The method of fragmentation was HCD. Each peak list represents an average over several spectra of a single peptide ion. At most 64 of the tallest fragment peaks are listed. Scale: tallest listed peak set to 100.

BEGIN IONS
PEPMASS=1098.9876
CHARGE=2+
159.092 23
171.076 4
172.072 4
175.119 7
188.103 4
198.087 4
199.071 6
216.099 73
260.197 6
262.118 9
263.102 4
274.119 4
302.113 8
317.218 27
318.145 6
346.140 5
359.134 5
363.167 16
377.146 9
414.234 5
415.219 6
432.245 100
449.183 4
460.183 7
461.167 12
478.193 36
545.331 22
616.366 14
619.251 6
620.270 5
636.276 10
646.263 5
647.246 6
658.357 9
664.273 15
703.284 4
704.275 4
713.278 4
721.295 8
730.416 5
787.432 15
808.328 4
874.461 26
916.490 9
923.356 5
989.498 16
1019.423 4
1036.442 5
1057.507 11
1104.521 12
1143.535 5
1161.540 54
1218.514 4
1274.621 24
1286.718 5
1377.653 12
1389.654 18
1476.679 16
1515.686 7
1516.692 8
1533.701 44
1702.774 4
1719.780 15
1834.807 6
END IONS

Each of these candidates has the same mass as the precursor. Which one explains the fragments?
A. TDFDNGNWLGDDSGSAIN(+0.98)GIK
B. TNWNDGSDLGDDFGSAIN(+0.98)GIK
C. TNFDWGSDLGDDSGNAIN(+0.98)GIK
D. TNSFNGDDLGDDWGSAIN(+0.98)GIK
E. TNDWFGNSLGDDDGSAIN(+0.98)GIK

C, that is, TNFDWGSDLGDDSGNAIN(+0.98)GIK. b and y ions matched in the spectrum: 5 for A, 6 for B, 25 for C, 6 for D and 10 for E.

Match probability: 0.99
What each peak is: y_4 = 432.25; b_2 = 216.10; y_12 = 1161.54; y_16 = 1533.70; b_4 = 478.19; y_3 = 317.22; y_9 = 874.46; y_13 = 1274.62; imm W = 159.09; y_5 = 545.33; y_14 = 1389.65; y_10 = 989.50; y_15 = 1476.68; b_3 = 363.17; b_5 = 664.27; y_8 = 787.43; y_17 = 1719.78; y_6 = 616.37; b_4-NH3 = 461.17; y_11 = 1104.52; a_5 = 636.28; internal NF = 262.12; internal NFD = 377.15; b_6 = 721.30; y_16-NH3 = 1516.69; internal DW = 302.11; b_4-H2O = 460.18; y_16-H2O = 1515.69; y_18 = 1834.81; b_5-NH3 = 647.25; y_2 = 260.20; y_4-NH3 = 415.22; b_2-NH3 = 199.07; b_8 = 923.36; y_7 = 730.42; y_12-H2O = 1143.54; b_3-NH3 = 346.14; y_4-H2O = 414.23; b_5-H2O = 646.26; b_9 = 1036.44; internal DWG = 359.13; b_6-NH3 = 704.28; b_6-H2O = 703.28; b_2-H2O = 198.09; internal FDW = 449.18; b_9-NH3 = 1019.42; internal GN = 172.07; b_7 = 808.33; internal FD = 263.10; internal DW-CO = 274.12; y_17-NH3 = 1702.77; a_2 = 188.10